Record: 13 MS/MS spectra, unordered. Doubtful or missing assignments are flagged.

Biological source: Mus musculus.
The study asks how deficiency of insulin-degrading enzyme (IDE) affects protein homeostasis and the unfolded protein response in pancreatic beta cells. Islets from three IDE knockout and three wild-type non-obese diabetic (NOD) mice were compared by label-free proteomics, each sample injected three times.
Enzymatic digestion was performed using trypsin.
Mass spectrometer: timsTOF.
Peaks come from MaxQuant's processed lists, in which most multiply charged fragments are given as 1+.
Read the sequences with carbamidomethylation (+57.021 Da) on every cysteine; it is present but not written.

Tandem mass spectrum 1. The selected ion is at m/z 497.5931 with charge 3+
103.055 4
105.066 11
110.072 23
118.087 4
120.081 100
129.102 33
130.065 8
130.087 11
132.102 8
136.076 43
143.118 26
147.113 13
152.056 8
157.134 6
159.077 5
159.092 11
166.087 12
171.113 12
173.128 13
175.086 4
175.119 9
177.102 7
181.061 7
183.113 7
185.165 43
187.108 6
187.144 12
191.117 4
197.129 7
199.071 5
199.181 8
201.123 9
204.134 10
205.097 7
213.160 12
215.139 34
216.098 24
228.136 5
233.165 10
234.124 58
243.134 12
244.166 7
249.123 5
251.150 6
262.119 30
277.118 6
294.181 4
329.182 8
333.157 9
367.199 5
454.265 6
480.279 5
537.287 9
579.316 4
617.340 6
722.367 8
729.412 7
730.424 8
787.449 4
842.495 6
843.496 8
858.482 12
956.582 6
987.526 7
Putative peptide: LENFEAAVHLYGK (secure, 99%)
Precursor error: +0.6 ppm
Cleavages seen: 9 of 12
What each peak is: 147.113: y1, 204.134: y2, 367.199: y3, 480.279: y4, 617.340: y5, 787.449: y7, 858.482: y8, 987.526: y9, 243.134: b2, 129.102: y1-H2O, 130.087: y1-NH3, 187.108: y2-NH3, 215.139: a2, 329.182: a3, 110.072: H immonium, 120.081: F immonium, 136.076: Y immonium

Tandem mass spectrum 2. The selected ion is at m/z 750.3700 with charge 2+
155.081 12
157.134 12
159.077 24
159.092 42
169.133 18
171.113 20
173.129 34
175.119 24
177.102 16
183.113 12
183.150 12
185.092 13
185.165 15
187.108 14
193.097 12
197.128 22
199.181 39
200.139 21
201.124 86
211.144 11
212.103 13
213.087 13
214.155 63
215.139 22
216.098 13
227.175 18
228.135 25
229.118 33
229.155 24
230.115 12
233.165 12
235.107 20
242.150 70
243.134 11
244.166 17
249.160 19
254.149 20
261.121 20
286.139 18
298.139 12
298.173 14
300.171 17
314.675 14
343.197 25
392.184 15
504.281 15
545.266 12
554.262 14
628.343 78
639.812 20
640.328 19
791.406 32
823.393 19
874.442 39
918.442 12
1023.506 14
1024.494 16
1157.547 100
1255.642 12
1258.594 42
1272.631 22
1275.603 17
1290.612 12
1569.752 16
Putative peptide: TLQPAGCRASPDAR (probable, 90%)
Precursor error: -3.7 ppm
Cleavages seen: 4 of 13
What each peak is: 175.119: y1, 545.266: y5, 1157.547: y11, 215.139: b2, 343.197: b3, 197.128: b2-H2O, 1024.494: b10-H2O

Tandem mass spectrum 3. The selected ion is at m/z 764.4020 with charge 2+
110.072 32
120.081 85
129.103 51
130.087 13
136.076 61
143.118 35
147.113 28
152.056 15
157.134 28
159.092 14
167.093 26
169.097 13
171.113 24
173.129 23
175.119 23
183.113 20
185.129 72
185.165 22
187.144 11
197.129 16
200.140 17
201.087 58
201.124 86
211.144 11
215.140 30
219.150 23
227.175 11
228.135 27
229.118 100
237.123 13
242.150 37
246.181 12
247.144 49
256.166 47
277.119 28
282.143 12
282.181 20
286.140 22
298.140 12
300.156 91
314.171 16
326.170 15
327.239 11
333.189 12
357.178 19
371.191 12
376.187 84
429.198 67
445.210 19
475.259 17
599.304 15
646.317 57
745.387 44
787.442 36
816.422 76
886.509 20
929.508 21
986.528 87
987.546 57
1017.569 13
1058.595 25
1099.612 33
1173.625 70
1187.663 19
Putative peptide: DLAEIGIAVGNNDVK (secure, 99%)
Precursor error: -3.0 ppm
Cleavages seen: 10 of 14
What each peak is: 147.113: y1, 246.181: y2, 646.317: y6, 745.387: y7, 816.422: y8, 929.508: y9, 986.528: y10, 1099.612: y11, 229.118: b2, 300.156: b3, 429.198: b4, 599.304: b6, 129.103: y1-H2O, 130.087: y1-NH3, 282.143: b3-H2O, 201.124: a2, 228.135: internal-AVG, 242.150: internal-GIA, 314.171: internal-LAE, 371.191: internal-AEIG

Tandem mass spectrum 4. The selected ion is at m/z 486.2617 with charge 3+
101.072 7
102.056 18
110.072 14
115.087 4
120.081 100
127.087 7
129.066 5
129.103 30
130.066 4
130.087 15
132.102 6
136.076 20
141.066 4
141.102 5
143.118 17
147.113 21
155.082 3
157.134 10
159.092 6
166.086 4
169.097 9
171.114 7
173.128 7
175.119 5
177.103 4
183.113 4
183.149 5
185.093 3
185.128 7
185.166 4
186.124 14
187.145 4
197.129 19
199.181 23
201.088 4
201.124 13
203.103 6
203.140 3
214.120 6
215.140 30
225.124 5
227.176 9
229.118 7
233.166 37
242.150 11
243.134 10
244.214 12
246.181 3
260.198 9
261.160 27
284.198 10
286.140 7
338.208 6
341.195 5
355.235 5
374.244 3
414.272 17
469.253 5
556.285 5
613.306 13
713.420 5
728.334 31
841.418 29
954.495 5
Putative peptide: ELLFLLDGSGAGHK (probable, 90%)
Precursor error: -6.1 ppm
Cleavages seen: 9 of 13
What each peak is: 147.113: y1, 341.195: y3, 469.253: y5, 556.285: y6, 613.306: y7, 728.334: y8, 841.418: y9, 954.495: y10, 243.134: b2, 129.103: y1-H2O, 130.087: y1-NH3, 225.124: b2-H2O, 338.208: b3-H2O, 102.056: a1, 215.140: a2, 101.072: internal-GA-CO, 129.066: internal-GA, 199.181: internal-LL-CO, 201.124: internal-LD-CO, 227.176: internal-LL, 229.118: internal-LD, 233.166: internal-LF-CO, 261.160: internal-LF, 286.140: internal-LDG, 374.244: internal-LLF, 110.072: H immonium, 120.081: F immonium

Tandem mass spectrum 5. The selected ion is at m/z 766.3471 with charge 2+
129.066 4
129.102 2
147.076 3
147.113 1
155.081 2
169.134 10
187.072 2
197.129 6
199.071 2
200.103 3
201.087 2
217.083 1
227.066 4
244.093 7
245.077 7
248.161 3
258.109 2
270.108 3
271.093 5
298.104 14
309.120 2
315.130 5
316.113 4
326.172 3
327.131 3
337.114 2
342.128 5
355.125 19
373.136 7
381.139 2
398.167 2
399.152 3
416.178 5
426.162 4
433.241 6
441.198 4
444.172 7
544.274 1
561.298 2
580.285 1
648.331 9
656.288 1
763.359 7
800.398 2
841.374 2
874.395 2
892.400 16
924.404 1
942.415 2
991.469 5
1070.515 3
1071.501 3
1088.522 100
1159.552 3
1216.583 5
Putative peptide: EDAGAPVEDSQGQTK (secure, 99%)
Precursor error: -0.1 ppm
Cleavages seen: 12 of 14
What each peak is: 147.113: y1, 248.161: y2, 433.241: y4, 561.298: y5, 648.331: y6, 763.359: y7, 892.400: y8, 991.469: y9, 1088.522: y10, 1159.552: y11, 580.285: y11 2+, 1216.583: y12, 245.077: b2, 316.113: b3, 373.136: b4, 444.172: b5, 129.102: y1-H2O, 544.274: y5-NH3, 874.395: y8-H2O, 1070.515: y10-H2O, 1071.501: y10-NH3, 227.066: b2-H2O, 298.104: b3-H2O, 355.125: b4-H2O, 426.162: b5-H2O, 217.083: a2, 416.178: a5, 129.066: internal-AG, 169.134: internal-PV-CO, 187.072: internal-DA, 197.129: internal-PV, 200.103: internal-AGA, 244.093: internal-DAG, 315.130: internal-DAGA, 326.172: internal-PVE, 441.198: internal-PVED, 656.288: internal-PVEDSQ

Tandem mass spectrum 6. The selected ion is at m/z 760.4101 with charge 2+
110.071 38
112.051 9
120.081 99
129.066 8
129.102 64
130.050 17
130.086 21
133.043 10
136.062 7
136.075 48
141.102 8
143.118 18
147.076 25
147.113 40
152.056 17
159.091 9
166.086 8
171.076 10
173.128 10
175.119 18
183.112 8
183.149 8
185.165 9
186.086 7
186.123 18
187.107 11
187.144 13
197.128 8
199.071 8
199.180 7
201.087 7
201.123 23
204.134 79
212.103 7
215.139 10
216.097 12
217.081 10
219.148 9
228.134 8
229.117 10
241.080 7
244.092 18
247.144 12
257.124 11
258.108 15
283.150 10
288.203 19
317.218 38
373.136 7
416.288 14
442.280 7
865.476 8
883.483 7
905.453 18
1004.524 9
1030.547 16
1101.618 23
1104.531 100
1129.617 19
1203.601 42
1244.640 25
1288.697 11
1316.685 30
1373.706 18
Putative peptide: RLGIFGDTEDVLGK (probable, 90%)
Precursor error: +0.9 ppm
Cleavages seen: 4 of 13
What each peak is: 147.113: y1, 204.134: y2, 317.218: y3, 416.288: y4, 1104.531: b10, 1203.601: b11, 1316.685: b12, 1373.706: b13, 129.102: y1-H2O, 130.086: y1-NH3, 186.123: y2-H2O, 187.107: y2-NH3, 1288.697: a12, 120.081: F immonium

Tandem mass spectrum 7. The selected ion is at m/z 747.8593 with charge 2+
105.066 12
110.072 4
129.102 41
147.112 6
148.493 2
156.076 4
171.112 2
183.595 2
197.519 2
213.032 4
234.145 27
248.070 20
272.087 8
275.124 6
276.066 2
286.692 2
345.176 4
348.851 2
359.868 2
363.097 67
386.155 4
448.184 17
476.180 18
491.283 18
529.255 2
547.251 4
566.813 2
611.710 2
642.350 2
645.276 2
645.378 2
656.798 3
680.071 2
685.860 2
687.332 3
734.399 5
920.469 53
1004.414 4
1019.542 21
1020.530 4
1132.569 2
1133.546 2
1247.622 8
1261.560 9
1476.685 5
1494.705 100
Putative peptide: SCDLVGEKDKESK (secure, 99%)
Precursor error: +0.6 ppm
Cleavages seen: 8 of 12
What each peak is: 147.112: y1, 234.145: y2, 491.283: y4, 734.399: y6, 920.469: y8, 1019.542: y9, 566.813: y10 2+, 248.070: b2, 363.097: b3, 476.180: b4, 1261.560: b11, 129.102: y1-H2O, 345.176: y3-H2O, 448.184: a4, 1494.705: precursor, 276.066: internal-CD

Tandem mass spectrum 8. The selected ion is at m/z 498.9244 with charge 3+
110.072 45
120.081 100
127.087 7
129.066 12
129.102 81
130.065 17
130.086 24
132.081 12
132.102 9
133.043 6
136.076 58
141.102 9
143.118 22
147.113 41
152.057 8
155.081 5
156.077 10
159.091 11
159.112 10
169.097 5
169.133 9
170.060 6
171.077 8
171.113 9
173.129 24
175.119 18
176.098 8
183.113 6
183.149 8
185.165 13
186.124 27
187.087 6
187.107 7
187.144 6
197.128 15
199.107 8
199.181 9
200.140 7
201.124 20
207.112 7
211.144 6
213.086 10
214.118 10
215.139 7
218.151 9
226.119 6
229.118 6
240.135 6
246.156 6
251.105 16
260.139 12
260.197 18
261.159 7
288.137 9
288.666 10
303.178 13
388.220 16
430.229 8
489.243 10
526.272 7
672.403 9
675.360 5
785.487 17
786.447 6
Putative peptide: APGKFYPESKENK (probable, 90%)
Precursor error: -0.0 ppm
Cleavages seen: 5 of 12
What each peak is: 147.113: y1, 261.159: y2, 169.097: b2, 226.119: b3, 489.243: b9 2+, 129.102: y1-H2O, 130.086: y1-NH3, 187.087: y3-NH3 2+, 141.102: a2, 120.081: F immonium, 136.076: Y immonium

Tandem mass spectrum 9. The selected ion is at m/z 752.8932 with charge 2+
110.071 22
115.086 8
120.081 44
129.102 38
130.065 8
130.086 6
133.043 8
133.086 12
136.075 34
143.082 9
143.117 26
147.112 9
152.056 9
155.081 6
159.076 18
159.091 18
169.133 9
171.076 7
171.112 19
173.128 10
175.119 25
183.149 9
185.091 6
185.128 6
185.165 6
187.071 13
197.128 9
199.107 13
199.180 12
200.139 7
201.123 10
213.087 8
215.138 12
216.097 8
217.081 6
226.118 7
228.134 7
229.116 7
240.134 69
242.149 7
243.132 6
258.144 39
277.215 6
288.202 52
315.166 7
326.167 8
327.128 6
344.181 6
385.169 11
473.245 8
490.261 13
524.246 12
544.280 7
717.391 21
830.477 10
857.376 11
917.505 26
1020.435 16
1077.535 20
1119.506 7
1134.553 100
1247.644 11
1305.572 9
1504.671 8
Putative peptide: GSLLGCSINISDIR (secure, 99%)
Precursor error: +0.2 ppm
Cleavages seen: 9 of 13
What each peak is: 175.119: y1, 288.202: y2, 490.261: y4, 717.391: y6, 830.477: y7, 917.505: y8, 1077.535: y9, 1134.553: y10, 1247.644: y11, 258.144: b3, 240.134: b3-H2O, 143.117: internal-LG-CO, 171.112: internal-LG, 173.128: internal-SL-CO, 200.139: internal-IN-CO, 201.123: internal-SL, 228.134: internal-IN, 229.116: internal-DI, 315.166: internal-SIN, 133.043: C(cam) immonium

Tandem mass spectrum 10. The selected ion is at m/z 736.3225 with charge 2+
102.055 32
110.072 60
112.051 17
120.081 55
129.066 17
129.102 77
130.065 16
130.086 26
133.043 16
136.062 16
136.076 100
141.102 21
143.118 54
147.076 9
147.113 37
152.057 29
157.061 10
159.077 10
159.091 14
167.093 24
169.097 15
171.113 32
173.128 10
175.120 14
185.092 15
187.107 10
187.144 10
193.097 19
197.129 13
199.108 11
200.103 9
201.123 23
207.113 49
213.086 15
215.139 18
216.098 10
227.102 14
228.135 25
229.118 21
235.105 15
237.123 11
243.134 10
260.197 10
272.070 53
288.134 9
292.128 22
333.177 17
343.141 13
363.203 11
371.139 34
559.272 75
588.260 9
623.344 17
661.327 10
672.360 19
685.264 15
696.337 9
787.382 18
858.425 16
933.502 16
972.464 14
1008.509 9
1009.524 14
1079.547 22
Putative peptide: [-17.0265]-QCVENADLPEGEK (secure, 99%)
Precursor error: +0.5 ppm
Cleavages seen: 9 of 12
What each peak is: 147.113: y1, 333.177: y3, 559.272: y5, 672.360: y6, 787.382: y7, 858.425: y8, 972.464: y9, 272.070: b2, 371.139: b3, 685.264: b6, 129.102: y1-H2O, 130.086: y1-NH3, 343.141: a3, 102.055: E immonium, 133.043: C(cam) immonium

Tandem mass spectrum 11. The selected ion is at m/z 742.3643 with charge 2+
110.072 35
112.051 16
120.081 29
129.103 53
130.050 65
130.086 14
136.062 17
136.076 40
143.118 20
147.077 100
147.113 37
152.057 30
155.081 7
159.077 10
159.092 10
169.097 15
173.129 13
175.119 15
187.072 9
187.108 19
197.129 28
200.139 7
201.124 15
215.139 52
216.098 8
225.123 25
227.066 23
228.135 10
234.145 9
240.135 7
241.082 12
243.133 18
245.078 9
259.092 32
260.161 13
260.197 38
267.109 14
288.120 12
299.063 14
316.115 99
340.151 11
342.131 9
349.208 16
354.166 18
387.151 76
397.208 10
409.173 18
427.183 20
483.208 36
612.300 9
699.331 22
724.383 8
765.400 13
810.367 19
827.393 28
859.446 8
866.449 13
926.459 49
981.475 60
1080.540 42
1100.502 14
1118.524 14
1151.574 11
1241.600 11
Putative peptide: ELDSLVQSSQYSK (secure, 99%)
Precursor error: -4.1 ppm
Cleavages seen: 8 of 12
What each peak is: 147.113: y1, 234.145: y2, 397.208: y3, 612.300: y5, 699.331: y6, 827.393: y7, 926.459: y8, 1241.600: y11, 243.133: b2, 129.103: y1-H2O, 130.086: y1-NH3, 810.367: y7-NH3, 225.123: b2-H2O, 340.151: b3-H2O, 427.183: b4-H2O, 215.139: a2, 136.076: Y immonium

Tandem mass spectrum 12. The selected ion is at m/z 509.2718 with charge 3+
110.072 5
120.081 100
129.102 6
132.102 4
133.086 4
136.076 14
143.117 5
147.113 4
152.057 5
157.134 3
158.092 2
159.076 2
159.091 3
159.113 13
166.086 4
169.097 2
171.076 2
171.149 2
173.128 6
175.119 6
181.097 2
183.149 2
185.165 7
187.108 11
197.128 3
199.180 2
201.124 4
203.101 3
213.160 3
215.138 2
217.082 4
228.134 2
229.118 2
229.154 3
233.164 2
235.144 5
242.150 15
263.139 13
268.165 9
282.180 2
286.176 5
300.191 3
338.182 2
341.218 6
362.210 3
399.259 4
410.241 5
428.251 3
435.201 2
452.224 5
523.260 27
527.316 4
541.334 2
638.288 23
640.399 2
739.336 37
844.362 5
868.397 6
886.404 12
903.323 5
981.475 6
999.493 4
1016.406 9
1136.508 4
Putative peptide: VSVIQLFTDANYR (secure, 99%)
Precursor error: -0.0 ppm
Cleavages seen: 11 of 12
What each peak is: 175.119: y1, 338.182: y2, 452.224: y3, 523.260: y4, 638.288: y5, 739.336: y6, 886.404: y7, 999.493: y8, 187.108: b2, 286.176: b3, 399.259: b4, 527.316: b5, 640.399: b6, 158.092: y1-NH3, 435.201: y3-NH3, 868.397: y7-H2O, 981.475: y8-H2O, 169.097: b2-H2O, 268.165: b3-H2O, 159.113: a2, 185.165: internal-VI-CO, 213.160: internal-VI, 217.082: internal-TD, 242.150: internal-IQ, 282.180: internal-SVI-H2O, 300.191: internal-SVI, 341.218: internal-VIQ, 428.251: internal-SVIQ, 120.081: F immonium, 136.076: Y immonium

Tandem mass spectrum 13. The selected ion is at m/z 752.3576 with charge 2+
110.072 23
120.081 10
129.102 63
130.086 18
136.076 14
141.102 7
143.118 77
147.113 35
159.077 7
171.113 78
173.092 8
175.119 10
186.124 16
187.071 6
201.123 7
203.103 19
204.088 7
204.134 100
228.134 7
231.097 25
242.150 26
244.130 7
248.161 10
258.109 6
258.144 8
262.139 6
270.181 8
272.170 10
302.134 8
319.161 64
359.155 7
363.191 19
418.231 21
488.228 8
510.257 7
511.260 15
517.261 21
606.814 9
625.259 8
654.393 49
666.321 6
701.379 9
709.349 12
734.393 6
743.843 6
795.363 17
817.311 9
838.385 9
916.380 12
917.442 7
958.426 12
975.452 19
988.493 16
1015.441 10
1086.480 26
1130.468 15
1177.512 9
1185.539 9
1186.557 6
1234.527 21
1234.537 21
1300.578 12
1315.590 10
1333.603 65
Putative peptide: EAGTDNRNIVDDGK (favoured, 80%); EAGTDNRNIDVDGK (outside chance, 10%)
What each peak is for the first candidate: 147.113: y1, 204.134: y2, 319.161: y3, 258.109: b3, 359.155: b4, 1185.539: b11, 1300.578: b12, 129.102: y1-H2O, 130.086: y1-NH3, 186.124: y2-H2O, 302.134: y3-NH3, 173.092: a2, 743.843: precursor-NH3 2+